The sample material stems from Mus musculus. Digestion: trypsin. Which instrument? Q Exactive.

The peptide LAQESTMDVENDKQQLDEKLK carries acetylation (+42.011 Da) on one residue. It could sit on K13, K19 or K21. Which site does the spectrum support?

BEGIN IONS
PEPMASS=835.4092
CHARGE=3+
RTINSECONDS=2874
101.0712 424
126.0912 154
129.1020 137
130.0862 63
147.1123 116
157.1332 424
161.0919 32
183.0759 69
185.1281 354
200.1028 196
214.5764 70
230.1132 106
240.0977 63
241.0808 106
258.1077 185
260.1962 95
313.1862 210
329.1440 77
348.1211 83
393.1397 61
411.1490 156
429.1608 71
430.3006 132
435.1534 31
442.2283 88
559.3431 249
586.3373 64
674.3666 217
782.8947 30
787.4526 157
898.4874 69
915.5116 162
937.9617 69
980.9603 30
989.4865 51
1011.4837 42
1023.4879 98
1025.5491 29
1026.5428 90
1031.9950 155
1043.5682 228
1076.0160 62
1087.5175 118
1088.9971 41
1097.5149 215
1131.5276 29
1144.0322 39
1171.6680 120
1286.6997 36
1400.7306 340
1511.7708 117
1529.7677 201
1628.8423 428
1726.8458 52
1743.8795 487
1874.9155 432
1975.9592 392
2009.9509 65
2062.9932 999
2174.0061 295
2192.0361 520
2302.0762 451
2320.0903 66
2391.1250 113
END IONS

Putting the modification on K19 matches y1 at 147.1123 and y2 at 260.1962; putting it on K21 does not. On the basis of y4 at 559.3431, y5 at 674.3666 and y8 at 1043.5682, the site that fits is K19, not K13. Modification site K19, peptide LAQESTMDVENDKQQLDEK(+42.01)LK.

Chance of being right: 99%
What each peak is:
101.07  imm Q
126.09  imm K(ac)-NH3
129.10  y1-H2O
130.09  y1-NH3
147.11  y1
157.13  a2
185.13  b2
200.10  int. AQ
230.11  int. QE-CO
240.10  int. QE-H2O
258.11  int. QE
260.20  y2
313.19  b3
329.14  int. AQE
348.12  int. TMD
430.30  y3
435.15  int. STMD
442.23  b4
559.34  y4
586.34  y9^2+
674.37  y5
787.45  y6
898.49  y7-NH3
915.51  y7
937.96  y15^2+
1023.49  y17-NH3^2+
1025.55  y8-H2O
1026.54  y8-NH3
1032.00  y17^2+
1043.57  y8
1087.52  y18-H2O^2+
1171.67  y9
1286.70  y10
1400.73  y11
1511.77  y12-H2O
1529.77  y12
1628.84  y13
1726.85  y14-NH3
1743.88  y14
1874.92  y15
1975.96  y16
2062.99  y17
2174.01  y18-H2O
2192.04  y18
2302.08  y19-H2O
2320.09  y19
2391.13  y20